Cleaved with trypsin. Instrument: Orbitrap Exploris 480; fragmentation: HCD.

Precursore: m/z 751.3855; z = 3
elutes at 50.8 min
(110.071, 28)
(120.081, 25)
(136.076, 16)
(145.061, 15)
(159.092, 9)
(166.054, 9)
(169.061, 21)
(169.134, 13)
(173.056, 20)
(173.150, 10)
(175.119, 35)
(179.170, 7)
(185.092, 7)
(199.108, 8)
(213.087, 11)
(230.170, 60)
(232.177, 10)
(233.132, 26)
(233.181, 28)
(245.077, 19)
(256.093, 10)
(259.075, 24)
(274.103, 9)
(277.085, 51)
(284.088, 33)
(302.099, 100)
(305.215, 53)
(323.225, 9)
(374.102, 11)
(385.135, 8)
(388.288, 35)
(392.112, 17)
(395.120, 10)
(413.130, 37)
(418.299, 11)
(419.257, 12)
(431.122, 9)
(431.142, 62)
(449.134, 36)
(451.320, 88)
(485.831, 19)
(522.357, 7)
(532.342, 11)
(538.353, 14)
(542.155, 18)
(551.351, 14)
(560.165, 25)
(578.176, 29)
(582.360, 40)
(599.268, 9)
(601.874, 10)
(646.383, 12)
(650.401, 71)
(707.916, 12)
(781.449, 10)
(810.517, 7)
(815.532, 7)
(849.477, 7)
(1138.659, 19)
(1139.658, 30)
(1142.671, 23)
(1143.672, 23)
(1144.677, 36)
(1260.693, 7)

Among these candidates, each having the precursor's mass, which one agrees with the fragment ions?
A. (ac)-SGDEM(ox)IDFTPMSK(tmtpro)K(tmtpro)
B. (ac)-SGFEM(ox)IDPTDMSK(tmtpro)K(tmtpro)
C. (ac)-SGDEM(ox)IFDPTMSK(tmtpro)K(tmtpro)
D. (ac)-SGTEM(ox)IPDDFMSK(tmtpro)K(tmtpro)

It is C, (ac)-SGDEM(ox)IFDPTMSK(tmtpro)K(tmtpro). A count of matched b and y ions gives 8 for A, 4 for B, 10 for C and 3 for D.

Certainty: almost certain
Identified fragments:
y1	451.320
y3++	485.831
y4++	551.351
y5++	601.874
y6++	650.401
y7++	707.916
y8++	781.449
b3	302.099
b4	431.142
b5	578.176
b2-H2O	169.061
b3-H2O	284.088
b4-H2O	413.130
b5-H2O	560.165
a3	274.103
internal DEM(ox)-H2O	374.102
internal DEM(ox)	392.112
internal GDEM(ox)	449.134
internal PTMSK(tmtpro)	849.477
imm. F	120.081
tag ion	305.215